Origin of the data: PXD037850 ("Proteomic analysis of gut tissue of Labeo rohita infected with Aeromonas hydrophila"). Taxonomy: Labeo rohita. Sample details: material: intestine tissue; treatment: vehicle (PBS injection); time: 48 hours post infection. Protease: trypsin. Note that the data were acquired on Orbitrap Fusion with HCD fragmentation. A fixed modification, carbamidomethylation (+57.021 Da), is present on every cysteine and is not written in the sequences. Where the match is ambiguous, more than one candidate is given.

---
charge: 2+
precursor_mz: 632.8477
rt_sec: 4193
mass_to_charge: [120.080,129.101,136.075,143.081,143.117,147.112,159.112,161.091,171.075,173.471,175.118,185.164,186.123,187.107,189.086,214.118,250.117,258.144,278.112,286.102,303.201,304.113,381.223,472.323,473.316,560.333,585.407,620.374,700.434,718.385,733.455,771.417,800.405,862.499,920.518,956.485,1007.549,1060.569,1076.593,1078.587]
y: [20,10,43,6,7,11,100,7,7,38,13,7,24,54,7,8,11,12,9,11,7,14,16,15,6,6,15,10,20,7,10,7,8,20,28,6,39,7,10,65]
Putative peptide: STDVEIFAVGVK
Confidence: fairly confident
Chemical formula: C57H93N13O19
Cleavages seen: 7 of 11
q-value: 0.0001
Neutral mass: 1263.681 Da
Peak annotations: 120.080 is imm. F, 129.101 is y1-H2O, 147.112 is y1, 161.091 is a2, 171.075 is b2-H2O, 189.086 is b2, 286.102 is b3-H2O, 303.201 is y3, 304.113 is b3, 620.374 is y6, 733.455 is y7, 862.499 is y8, 1076.593 is y10